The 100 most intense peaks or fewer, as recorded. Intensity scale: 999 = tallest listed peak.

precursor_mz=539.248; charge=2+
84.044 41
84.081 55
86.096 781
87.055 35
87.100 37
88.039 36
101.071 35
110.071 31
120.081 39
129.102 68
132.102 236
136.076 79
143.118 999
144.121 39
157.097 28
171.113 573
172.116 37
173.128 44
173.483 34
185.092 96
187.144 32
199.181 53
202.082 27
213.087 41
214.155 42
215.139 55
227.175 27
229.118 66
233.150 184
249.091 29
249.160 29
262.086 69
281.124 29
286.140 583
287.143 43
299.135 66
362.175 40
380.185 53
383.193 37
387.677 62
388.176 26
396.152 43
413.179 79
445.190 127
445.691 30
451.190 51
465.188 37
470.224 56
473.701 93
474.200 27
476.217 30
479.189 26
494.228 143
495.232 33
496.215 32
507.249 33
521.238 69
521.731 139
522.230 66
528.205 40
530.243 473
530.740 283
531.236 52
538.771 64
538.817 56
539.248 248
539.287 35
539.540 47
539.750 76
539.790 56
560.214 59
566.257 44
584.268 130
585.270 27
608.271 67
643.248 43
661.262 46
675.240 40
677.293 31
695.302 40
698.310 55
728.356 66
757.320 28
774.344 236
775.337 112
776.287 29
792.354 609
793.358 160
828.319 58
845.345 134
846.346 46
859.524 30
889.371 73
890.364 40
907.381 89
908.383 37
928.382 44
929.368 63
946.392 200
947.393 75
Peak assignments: 132.10 = y1, 233.15 = y2, 380.19 = y3, 494.23 = y4, 608.27 = y5, 695.30 = y6, 792.35 = y7, 907.38 = y8, 171.11 = b2, 286.14 = b3, 383.19 = b4, 470.22 = b5, 584.27 = b6, 698.31 = b7, 845.35 = b8, 946.39 = b9, 215.14 = y2-18, 362.18 = y3-18, 476.22 = y4-18, 677.29 = y6-18, 728.36 = y7-64, 774.34 = y7-18, 889.37 = y8-18, 566.26 = b6-18, 828.32 = b8-17, 928.38 = b9-18, 929.37 = b9-17, 143.12 = a2, 507.25 = prec-64(2+), 530.24 = prec-18(2+), 539.25 = prec(2+), 157.10 = int PS-28, 185.09 = int PS, 202.08 = int SN, 213.09 = int DP, 229.12 = int LD, 249.09 = int M(ox)T, 262.09 = int NM(ox), 281.12 = int PSN-18, 299.14 = int PSN, 413.18 = int PSNN, 560.21 = int PSNNM(ox), 661.26 = int PSNNM(ox)T, 86.10 = immonium L/I, 87.06 = immonium N, 88.04 = immonium D, 87.10 = immonium L/I isotope, 144.12 = a2 isotope, 172.12 = b2 isotope, 287.14 = b3 isotope, 495.23 = y4 isotope, 530.74 = prec-18(2+) isotope, 531.24 = prec-18(2+) 2nd isotope, 539.75 = prec(2+) isotope, 585.27 = b6 isotope, 793.36 = y7 isotope, 846.35 = b8 isotope, 908.38 = y8 isotope, 947.39 = b9 isotope
Peptide: GLDPSNNM(ox)TL (confidence 99%)
Modifications: oxidation on M8
Molecular formula: C43H72N12O18S
Cleavages seen: 8 of 9
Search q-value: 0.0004
From protein: Nuclear factor of activated T-cells 5 (NFAT5, O94916)
Taxon: Homo sapiens
Order taken from the database: G1-L2

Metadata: Material from Homo sapiens was analysed. Data were acquired on peptides that had not been treated with a protease. Which instrument and fragmentation? Orbitrap Fusion and HCD.